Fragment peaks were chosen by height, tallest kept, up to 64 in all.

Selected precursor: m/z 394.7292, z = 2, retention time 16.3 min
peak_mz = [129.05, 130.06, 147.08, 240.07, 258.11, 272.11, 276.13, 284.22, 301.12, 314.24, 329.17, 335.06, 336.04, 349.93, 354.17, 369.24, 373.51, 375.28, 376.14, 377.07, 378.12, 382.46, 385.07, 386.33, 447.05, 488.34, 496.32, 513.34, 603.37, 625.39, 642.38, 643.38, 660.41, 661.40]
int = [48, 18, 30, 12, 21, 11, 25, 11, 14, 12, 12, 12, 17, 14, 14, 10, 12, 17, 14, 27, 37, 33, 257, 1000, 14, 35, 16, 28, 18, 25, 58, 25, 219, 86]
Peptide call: KGDIVEK
ID confidence: 99%
Modifications: none
Formula: C34H61N9O12
Mass error: -0.2 ppm
Backbone bonds with an ion: 4 of 6
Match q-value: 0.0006
Source protein: DNA-directed RNA polymerase subunit beta (rpoB, A0A7W0BZG7)
Organism: Thermaerobacillus caldiproteolyticus
Precursor neutral mass: 787.444 Da
Stretches of unproven order: G2-D3, I4-V5
Peak annotations: 147.08 = y1 | 276.13 = y2 | 488.34 = y4 | 660.41 = y6 | 513.34 = b5 | 129.05 = y1-H2O | 258.11 = y2-H2O | 625.39 = b6-NH3 | 661.40 = y6 isotope

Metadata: The analysed material came from Thermaerobacillus caldiproteolyticus. Sample details: strain: 1A02591; material: culture supernatant (secretome); medium: casein medium (0.3% casein, 0.2% yeast extract, artificial seawater, pH 7.5); time: 12 h growth at 55°C; extract: TCA/acetone precipitated proteins, trypsin digest; genome: JAEILW000000000. Enzymatic digestion was performed using trypsin. Data were collected with CID fragmentation on LTQ Orbitrap Elite. Fragment tolerance: 0.5 m/z.